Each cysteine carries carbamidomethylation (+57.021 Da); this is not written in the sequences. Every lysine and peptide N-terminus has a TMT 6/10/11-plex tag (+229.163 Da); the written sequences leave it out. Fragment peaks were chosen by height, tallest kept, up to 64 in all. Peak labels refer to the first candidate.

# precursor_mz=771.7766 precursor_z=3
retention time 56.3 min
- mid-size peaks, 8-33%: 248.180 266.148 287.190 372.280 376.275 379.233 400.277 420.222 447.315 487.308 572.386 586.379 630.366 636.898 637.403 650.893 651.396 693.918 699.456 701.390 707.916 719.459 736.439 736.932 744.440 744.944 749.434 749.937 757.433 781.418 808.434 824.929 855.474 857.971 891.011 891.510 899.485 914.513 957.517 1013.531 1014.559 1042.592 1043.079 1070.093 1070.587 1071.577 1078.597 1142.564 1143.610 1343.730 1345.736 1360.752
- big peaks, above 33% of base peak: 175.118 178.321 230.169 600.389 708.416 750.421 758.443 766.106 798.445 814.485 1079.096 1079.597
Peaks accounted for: 175.118 is y1; 420.222 is y4; 701.390 is y7; 798.445 is y8; 899.485 is y9; 1013.531 is y10; 1142.564 is y11; 750.421 is y12^2+; 957.517 is y16^2+; 287.190 is b1; 400.277 is b2; 487.308 is b3; 600.389 is b4; 699.456 is b5; 814.485 is b6; 586.379 is b7^2+; 650.893 is b8^2+; 707.916 is b9^2+; 758.443 is b10^2+; 891.011 is b13^2+; 1070.093 is b17^2+; 781.418 is y8-17; 749.434 is b10-18^2+; 749.937 is b10-17^2+; 372.280 is a2; 766.106 is precursor-17^3+; 266.148 is internal PPA; 379.233 is internal PPAL; 230.169 is whole tag; 651.396 is b8^2+ iso1; 708.416 is b9^2+ iso1; 891.510 is b13^2+ iso1; 1070.587 is b17^2+ iso1
Interpretation: GLSLVDKENTPPALSGTR
Match confidence: almost certain
Modifications: only the fixed ones | Chemical formula: C95[13C]8H175N25[15N]2O32 | Calculated monoisotopic mass: 2312.3106 Da | Organism: Homo sapiens | Observed mass: 2312.308 Da | Order not shown by the fragments: P12-A13, S15-T17

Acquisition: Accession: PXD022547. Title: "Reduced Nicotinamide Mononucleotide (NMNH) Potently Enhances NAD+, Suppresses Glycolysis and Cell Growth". Organism of origin: Homo sapiens. Sample details: material: cultured cells. Cleavage enzyme: trypsin. The instrument in this experiment was Orbitrap Fusion Lumos; ions were fragmented by HCD.